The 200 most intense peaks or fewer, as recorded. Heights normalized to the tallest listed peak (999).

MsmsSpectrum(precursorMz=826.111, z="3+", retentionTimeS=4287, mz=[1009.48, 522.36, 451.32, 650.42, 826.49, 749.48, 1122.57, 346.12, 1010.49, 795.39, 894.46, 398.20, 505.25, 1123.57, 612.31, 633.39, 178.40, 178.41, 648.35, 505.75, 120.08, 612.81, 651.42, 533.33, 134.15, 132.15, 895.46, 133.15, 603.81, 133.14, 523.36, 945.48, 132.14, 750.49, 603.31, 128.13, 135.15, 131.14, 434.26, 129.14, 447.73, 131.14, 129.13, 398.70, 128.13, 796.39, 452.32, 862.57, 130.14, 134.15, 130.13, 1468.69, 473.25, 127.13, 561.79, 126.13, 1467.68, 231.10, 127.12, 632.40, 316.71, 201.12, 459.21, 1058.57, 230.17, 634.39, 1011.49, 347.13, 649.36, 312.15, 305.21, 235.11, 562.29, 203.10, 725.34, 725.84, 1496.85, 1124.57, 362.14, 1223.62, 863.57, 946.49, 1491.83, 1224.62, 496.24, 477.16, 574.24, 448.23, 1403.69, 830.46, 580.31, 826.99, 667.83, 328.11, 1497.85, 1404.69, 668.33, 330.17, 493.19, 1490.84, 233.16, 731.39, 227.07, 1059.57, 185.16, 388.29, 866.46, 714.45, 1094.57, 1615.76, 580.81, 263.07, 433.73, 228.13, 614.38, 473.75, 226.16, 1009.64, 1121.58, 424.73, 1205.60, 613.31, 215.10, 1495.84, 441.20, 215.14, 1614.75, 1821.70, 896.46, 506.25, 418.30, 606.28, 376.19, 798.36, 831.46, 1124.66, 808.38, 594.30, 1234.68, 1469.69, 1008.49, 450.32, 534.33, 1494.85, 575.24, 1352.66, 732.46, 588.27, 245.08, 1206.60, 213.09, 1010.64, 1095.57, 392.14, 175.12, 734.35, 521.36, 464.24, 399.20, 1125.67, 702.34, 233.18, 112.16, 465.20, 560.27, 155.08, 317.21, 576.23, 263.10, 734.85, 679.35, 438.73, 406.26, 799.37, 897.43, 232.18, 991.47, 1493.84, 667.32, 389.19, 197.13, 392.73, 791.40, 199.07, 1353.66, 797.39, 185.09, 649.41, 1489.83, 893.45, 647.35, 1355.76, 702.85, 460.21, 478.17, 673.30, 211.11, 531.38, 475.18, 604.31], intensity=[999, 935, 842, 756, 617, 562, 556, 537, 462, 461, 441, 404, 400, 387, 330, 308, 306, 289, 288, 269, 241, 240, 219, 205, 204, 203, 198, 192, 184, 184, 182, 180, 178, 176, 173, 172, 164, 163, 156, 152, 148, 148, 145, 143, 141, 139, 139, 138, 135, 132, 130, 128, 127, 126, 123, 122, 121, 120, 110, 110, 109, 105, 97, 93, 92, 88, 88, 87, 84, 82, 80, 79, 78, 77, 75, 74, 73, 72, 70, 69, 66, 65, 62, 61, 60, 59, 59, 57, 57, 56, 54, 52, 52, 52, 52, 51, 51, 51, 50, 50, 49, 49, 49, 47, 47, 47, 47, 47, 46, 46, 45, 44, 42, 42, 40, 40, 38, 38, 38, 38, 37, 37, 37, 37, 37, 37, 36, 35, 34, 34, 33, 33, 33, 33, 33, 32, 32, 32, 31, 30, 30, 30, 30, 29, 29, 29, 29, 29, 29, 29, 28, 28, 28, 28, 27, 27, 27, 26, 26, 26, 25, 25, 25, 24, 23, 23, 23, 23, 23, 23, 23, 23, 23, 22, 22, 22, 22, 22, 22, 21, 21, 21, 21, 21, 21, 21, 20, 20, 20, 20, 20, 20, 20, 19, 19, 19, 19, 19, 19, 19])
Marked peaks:
ion	m/z
Imm-F	120.08
reporter	126.13
reporter	127.12
reporter	127.13
reporter	128.13
reporter	128.13
reporter	129.13
reporter	129.14
reporter	130.13
reporter	130.14
reporter	131.14
reporter	131.14
reporter	132.14
reporter	132.15
reporter	133.14
reporter	133.15
reporter	134.15
reporter	134.15
reporter	135.15
internal IT-H2O	197.13
internal TE-CO	203.10
internal TE-H2O	213.09
internal VD	215.10
internal IT	215.14
y1++	226.16
internal ED-H2O	227.07
internal VQ	228.13
internal TE	231.10
internal DF-CO	235.11
internal ED	245.08
internal DM[Oxidation]	263.07
internal DF	263.10
tag ion	305.21
internal DIT-H2O	312.15
internal TED-H2O	328.11
internal DIT	330.17
internal TED	346.12
internal TED isotope	347.13
internal VDM[Oxidation]	362.14
internal DFL	376.19
internal EDF	392.14
a1	406.26
b1	434.26
y1	451.32
y1 isotope	452.32
internal DITE	459.21
internal DITE isotope	460.21
internal DM[Oxidation]VD	477.16
internal DM[Oxidation]VD isotope	478.17
internal TEDF	493.19
y2	522.36
y2 isotope	523.36
b2	533.33
b2 isotope	534.33
y3-H2O	632.40
y3-NH3	633.39
y3-NH3 isotope	634.39
b3	648.35
b3 isotope	649.36
y3	650.42
y3 isotope	651.42
b4-CH4SO	731.39
y4-NH3	732.46
y4	749.48
y4 isotope	750.49
b4	795.39
b4 isotope	796.39
b4 2nd isotope	797.39
b5-CH4SO	830.46
b5-CH4SO isotope	831.46
y5	862.57
y5 isotope	863.57
a5	866.46
b5	894.46
b5 isotope	895.46
b5 2nd isotope	896.46
b6-CH4SO	945.48
b6-CH4SO isotope	946.49
b6-H2O	991.47
b6	1009.48
y6	1009.64
b6 isotope	1010.49
y6 isotope	1010.64
b6 2nd isotope	1011.49
b7-CH4SO	1058.57
b7-CH4SO isotope	1059.57
a7	1094.57
a7 isotope	1095.57
b7	1122.57
b7 isotope	1123.57
b7 2nd isotope	1124.57
y7	1124.66
y7 isotope	1125.67
b8-H2O	1205.60
b8-H2O isotope	1206.60
b8	1223.62
b8 isotope	1224.62
b9	1352.66
b9 isotope	1353.66
b10-CH4SO	1403.69
b10-CH4SO isotope	1404.69
b10	1467.68
b10 isotope	1468.69
b10 2nd isotope	1469.69
b11	1614.75
b11 isotope	1615.76
Proposed sequence: [TMTpro]-EVDM[Oxidation]VDITEDFLVQAK[TMTpro]
Probability correct: 99%
Cleavages seen: 15 of 15
Source protein: N-terminal Xaa-Pro-Lys N-methyltransferase 1 (NTMT1, Q9BV86)
Order not shown by the fragments: none

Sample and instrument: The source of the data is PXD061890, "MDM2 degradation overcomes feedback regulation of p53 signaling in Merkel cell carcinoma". The biological source of the sample is Homo sapiens. Digestion of the proteins employed trypsin. Note that the data were acquired on Orbitrap Fusion Lumos with HCD fragmentation.